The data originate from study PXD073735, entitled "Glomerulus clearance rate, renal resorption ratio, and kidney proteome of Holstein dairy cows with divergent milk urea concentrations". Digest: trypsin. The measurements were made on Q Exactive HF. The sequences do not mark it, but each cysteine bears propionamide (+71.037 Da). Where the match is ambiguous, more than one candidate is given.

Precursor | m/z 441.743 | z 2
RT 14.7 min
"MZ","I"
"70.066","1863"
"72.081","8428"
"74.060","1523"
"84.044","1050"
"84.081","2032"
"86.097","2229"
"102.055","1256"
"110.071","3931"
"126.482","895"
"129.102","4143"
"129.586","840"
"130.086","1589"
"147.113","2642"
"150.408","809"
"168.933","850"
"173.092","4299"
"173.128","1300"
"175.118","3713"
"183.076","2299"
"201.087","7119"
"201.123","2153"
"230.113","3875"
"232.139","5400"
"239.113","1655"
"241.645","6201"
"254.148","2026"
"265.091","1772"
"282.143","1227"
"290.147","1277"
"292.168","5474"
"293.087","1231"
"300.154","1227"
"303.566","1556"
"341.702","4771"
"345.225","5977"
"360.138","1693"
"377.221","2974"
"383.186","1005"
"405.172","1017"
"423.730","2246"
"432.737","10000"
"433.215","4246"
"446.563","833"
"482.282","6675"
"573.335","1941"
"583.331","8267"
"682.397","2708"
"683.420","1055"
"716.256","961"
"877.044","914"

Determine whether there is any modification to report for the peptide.
No modifications to list.

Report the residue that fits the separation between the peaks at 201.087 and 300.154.
The observed gap, 99.067, agrees with the residue mass of valine (V), 99.068.

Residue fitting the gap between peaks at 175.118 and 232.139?
Taking the difference yields 57.021, in agreement with glycine (G), residue mass 57.021.

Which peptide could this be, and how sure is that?
* EAVTHIGR [99%]

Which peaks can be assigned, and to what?
432.74 [parent-H2O(2+)], 72.08 [immonium V], 583.33 [y(5)], 201.09 [b(2)], 482.28 [y(4)], 241.65 [y(4)(2+)], 345.23 [y(3)], 292.17 [y(5)(2+)], 232.14 [y(2)], 341.70 [y(6)(2+)], 173.09 [a(2)], 110.07 [immonium H], 175.12 [y(1)], 377.22 [y(7)(2+)], 682.40 [y(6)], 183.08 [b(2)-H2O], 86.10 [immonium L/I], 201.12 [int(VT)], 239.11 [int(TH)], 74.06 [immonium T], 173.13 [int(VT-CO)], 102.06 [a(1)], 282.14 [b(3)-H2O], 300.15 [b(3)], 84.04 [immonium E-H2O]

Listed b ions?
b2 and b3.

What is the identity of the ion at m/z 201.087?
The signal at m/z 201.087 corresponds to b(2), namely the first 2 residues (EA), charge 1+.

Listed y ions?
y1, y2, y3, y4, y5, y6 and y7.